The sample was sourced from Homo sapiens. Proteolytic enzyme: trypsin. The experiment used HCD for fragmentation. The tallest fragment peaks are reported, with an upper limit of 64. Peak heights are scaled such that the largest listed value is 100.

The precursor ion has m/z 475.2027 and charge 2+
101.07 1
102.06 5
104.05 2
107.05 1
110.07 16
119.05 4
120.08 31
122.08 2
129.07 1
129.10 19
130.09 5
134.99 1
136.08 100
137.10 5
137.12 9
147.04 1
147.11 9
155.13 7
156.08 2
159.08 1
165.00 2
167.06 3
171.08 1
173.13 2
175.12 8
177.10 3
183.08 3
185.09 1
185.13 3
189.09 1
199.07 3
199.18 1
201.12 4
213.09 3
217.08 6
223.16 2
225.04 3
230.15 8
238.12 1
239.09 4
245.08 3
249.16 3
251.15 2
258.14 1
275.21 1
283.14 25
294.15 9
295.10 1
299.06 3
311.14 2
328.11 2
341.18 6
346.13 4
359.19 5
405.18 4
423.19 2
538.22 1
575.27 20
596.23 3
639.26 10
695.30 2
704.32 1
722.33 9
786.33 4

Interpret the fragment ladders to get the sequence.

Precursor: m/z 475.2027; charge: 2+; neutral mass: 948.391 Da.

y series, C-terminal end first, starting from the mass of water plus a proton (19.018):
y1 147.11: +128.09 = K
y2 294.15: +147.04 = M(+15.99)
y3 423.19: +129.04 = E
y4 538.22: +115.03 = D
y5 639.26: +101.04 = T
y6 786.33: +147.07 = F
From the last y ion up to MH+: 163.07 = Y

Peptide match YFTDEM[Oxidation]K; calc. mass 948.390 Da.

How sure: secure
Matched peaks:
136.08,imm. Y
120.08,imm. F
283.14,a2
575.27,y5-CH4SO
129.10,y1-H2O
639.26,y5
147.11,y1
722.33,y6-CH4SO
294.15,y2
230.15,y2-CH4SO
217.08,internal-TD
102.06,imm. E
130.09,y1-NH3
359.19,y3-CH4SO
346.13,internal-TDE
405.18,y3-H2O
786.33,y6
245.08,internal-DE
199.07,internal-TD-H2O
104.05,imm. M
423.19,y3
328.11,internal-TDE-H2O
311.14,b2
538.22,y4
189.09,internal-TD-CO